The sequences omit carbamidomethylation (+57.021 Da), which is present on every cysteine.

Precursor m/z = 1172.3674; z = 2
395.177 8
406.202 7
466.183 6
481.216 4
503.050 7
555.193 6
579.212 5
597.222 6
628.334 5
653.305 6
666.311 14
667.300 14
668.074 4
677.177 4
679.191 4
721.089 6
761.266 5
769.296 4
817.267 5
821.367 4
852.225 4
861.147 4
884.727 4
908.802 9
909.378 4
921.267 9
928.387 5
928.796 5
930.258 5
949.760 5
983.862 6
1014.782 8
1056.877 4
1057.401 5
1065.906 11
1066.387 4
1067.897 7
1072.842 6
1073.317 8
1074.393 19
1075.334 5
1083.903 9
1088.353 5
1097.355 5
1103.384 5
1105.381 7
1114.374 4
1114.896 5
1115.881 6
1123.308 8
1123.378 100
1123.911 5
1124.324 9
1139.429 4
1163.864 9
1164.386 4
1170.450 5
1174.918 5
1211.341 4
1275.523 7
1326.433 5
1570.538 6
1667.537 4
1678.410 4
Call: AEGHSDDES[Phospho]DSEGS[Phospho]DSESTSR, 10%; else AEGHS[Phospho]DDESDSEGS[Phospho]DSESTSR, 5%; else AEGHSDDES[Phospho]DSEGSDS[Phospho]ESTSR, 5%; else AEGHS[Phospho]DDESDS[Phospho]EGSDSESTSR, 5%; else something unlisted, 75%
Neutral mass: 2342.720 Da
Fragment matches, assuming the first:
395.177 8 unknown
406.202 7 unknown
466.183 6 unknown
481.216 4 unknown
503.050 7 unknown
555.193 6 unknown
579.212 5 b6-18
597.222 6 b6
628.334 5 unknown
653.305 6 unknown
666.311 14 y6
667.300 14 unknown
668.074 4 unknown
677.177 4 unknown
679.191 4 unknown
721.089 6 unknown
761.266 5 unknown
769.296 4 unknown
817.267 5 unknown
821.367 4 unknown
852.225 4 unknown
861.147 4 unknown
884.727 4 unknown
908.802 9 unknown
909.378 4 unknown
921.267 9 unknown
928.387 5 unknown
928.796 5 unknown
930.258 5 unknown
949.760 5 unknown
983.862 6 unknown
1014.782 8 unknown
1056.877 4 unknown
1057.401 5 unknown
1065.906 11 unknown
1066.387 4 unknown
1067.897 7 unknown
1072.842 6 unknown
1073.317 8 unknown
1074.393 19 unknown
1075.334 5 unknown
1083.903 9 unknown
1088.353 5 unknown
1097.355 5 unknown
1103.384 5 unknown
1105.381 7 unknown
1114.374 4 unknown
1114.896 5 unknown
1115.881 6 unknown
1123.308 8 b10
1123.378 100 parent-98^2
1123.911 5 unknown
1124.324 9 unknown
1139.429 4 unknown
1163.864 9 parent-17^2
1164.386 4 unknown
1170.450 5 unknown
1174.918 5 unknown
1211.341 4 unknown
1275.523 7 unknown
1326.433 5 unknown
1570.538 6 unknown
1667.537 4 unknown
1678.410 4 b15

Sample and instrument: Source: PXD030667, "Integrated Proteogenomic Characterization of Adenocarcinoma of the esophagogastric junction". Species: Homo sapiens. Digestion protease: trypsin. Acquisition instrument: autoflex.